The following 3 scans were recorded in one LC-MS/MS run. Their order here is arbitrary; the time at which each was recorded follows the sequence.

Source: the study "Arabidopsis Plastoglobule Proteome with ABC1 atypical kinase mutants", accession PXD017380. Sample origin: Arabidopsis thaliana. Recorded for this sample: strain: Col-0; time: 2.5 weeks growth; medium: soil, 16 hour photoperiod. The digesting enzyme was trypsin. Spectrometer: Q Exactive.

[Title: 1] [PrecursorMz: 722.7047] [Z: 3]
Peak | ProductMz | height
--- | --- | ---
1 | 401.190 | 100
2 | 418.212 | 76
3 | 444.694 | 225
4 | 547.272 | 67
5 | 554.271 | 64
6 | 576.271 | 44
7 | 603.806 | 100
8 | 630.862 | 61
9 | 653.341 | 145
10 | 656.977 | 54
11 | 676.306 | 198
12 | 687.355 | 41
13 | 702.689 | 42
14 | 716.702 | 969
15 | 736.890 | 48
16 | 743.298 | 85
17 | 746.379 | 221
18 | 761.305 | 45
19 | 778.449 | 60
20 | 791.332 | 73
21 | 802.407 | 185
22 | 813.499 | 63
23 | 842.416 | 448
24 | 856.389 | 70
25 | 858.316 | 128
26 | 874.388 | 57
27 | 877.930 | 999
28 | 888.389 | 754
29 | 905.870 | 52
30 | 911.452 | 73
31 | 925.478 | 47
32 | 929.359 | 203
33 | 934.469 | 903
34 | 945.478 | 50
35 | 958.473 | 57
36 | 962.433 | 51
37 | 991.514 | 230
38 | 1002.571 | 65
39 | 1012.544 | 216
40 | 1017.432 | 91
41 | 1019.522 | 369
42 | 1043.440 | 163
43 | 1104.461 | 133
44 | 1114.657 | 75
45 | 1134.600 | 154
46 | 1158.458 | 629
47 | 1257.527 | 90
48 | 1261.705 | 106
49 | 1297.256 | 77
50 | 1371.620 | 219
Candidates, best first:
1. QGLLAGRVPGLSEPDEEGWR: very high, 99%
What each peak is: 547.272 is y4, 676.306 is y5, 791.332 is y6, 888.389 is y7, 444.694 is y7^2, 1017.432 is y8, 1104.461 is y9, 1371.620 is y12, 842.416 is y15^2, 877.930 is y16^2, 934.469 is y17^2, 1019.522 is y19^2, 401.190 is y3-17, 1257.527 is y11-17, 925.478 is y17-18^2, 778.449 is b8-17, 1261.705 is b13-17, 630.862 is b13-18^2, 736.890 is b15-18^2, 716.702 is precursor-18^3
Elution time: 35.5 minutes

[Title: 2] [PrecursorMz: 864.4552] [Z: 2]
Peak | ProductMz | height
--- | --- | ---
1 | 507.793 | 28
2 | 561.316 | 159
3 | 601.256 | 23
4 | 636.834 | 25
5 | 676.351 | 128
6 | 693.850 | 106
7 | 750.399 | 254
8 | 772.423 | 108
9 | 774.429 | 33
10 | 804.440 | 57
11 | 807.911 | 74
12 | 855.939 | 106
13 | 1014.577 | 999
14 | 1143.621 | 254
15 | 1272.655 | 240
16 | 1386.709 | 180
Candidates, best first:
1. LDLNEEPLKDWVTR: very high, 99%
What each peak is: 561.316 is y4, 676.351 is y5, 804.440 is y6, 1014.577 is y8, 507.793 is y8^2, 1143.621 is y9, 1272.655 is y10, 636.834 is y10^2, 1386.709 is y11, 693.850 is y11^2, 750.399 is y12^2, 807.911 is y13^2, 855.939 is precursor-17^2
Elution time: 36.8 minutes

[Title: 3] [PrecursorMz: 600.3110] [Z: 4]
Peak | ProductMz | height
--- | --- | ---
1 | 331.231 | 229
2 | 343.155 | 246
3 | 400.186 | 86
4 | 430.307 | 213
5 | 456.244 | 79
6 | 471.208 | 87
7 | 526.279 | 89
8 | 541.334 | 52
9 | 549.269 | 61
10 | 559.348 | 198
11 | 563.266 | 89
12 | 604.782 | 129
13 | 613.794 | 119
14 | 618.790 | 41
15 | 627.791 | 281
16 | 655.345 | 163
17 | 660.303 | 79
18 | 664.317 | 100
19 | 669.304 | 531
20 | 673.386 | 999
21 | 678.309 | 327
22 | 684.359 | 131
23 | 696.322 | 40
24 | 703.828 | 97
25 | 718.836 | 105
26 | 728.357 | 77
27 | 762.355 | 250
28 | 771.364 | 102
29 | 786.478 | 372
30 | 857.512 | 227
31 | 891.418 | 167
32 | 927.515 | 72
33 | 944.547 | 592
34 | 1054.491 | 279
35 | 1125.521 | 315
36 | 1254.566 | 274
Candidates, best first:
1. SPSQAEKYYAETVSALNEVLAK: very high, 99%
What each peak is: 331.231 is y3, 430.307 is y4, 559.348 is y5, 673.386 is y6, 786.478 is y7, 857.512 is y8, 944.547 is y9, 400.186 is b4, 728.357 is b7, 891.418 is b8, 1054.491 is b9, 1125.521 is b10, 563.266 is b10^2, 1254.566 is b11, 627.791 is b11^2, 678.309 is b12^2, 771.364 is b14^2, 541.334 is y5-18, 927.515 is y9-17, 618.790 is b11-18^2, 669.304 is b12-18^2, 718.836 is b13-18^2, 762.355 is b14-18^2, 456.244 is internal LNEV
Elution time: 41.8 minutes